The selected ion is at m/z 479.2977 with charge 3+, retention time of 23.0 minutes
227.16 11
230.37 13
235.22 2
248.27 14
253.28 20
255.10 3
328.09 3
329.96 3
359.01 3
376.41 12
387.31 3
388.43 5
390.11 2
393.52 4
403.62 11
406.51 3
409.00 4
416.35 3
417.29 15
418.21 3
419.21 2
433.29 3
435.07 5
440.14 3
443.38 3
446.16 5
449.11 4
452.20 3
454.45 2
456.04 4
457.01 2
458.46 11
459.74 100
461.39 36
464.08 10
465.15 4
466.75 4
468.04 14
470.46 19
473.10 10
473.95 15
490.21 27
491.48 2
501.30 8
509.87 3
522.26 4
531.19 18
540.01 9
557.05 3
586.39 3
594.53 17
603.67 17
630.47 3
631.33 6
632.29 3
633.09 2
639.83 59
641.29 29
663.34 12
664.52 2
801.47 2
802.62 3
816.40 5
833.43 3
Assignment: (tmt)-RGYGK(ac)INK(tmt)
Probability: 99%
Modified residues: a TMT 6/10/11-plex tag on the N-terminus, acetylation on K5 and a TMT 6/10/11-plex tag on K8
Theoretical neutral mass: 1434.8713 Da
Precursor mass error: -0.0 ppm
Share of listed intensity explained: 20%
Backbone bonds with an ion: 5 of 7
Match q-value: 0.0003
Protein match: Large ribosomal subunit protein uL30 (RPL7, P18124)
Residues: 157-164
Protein's organism: Homo sapiens
Residues the ladder does not order: R1-G2, Y3-G4
Ion assignments:
| m/z | ion |
|---|---|
| 490.21 | y2 |
| 531.19 | b7^2+ |
| 603.67 | y3 |
| 417.29 | b5^2+ |
| 473.95 | b6^2+ |
| 376.41 | y1 |
| 663.34 | b4 |
| 443.38 | b2 |
| 387.31 | y4^2+ |
| 833.43 | b5 |
| 664.52 | b4 isotope |

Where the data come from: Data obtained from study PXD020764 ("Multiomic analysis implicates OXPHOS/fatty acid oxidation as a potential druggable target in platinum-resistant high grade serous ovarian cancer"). Organism(s): Homo sapiens. The proteins had been digested by trypsin. The measurements used Orbitrap Fusion as the mass spectrometer and CID for fragmentation. Fragment masses are of low resolution, good to about 0.5 m/z.